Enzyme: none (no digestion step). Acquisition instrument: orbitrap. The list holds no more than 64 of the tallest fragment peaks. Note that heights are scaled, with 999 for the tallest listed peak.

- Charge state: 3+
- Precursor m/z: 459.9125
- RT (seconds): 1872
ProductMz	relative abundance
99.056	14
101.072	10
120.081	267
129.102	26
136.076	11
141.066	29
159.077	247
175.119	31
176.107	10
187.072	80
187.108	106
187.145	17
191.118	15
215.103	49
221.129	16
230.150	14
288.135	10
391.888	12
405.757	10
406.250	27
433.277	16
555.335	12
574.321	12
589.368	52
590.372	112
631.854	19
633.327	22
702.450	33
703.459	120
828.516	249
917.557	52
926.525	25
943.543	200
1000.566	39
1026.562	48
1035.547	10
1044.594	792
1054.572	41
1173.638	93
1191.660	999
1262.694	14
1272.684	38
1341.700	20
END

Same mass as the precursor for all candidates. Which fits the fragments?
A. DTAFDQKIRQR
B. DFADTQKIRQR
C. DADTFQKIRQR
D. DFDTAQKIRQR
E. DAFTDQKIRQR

Selected: E, DAFTDQKIRQR.

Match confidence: 99%
Assignments: 175.119 -> y1, 828.516 -> y6, 943.543 -> y7, 1044.594 -> y8, 1191.660 -> y9, 1262.694 -> y10, 631.854 -> y10++, 187.072 -> b2, 555.335 -> y4-NH3, 406.250 -> y6-NH3++, 926.525 -> y7-NH3, 159.077 -> a2, 101.072 -> immonium Q, 120.081 -> immonium F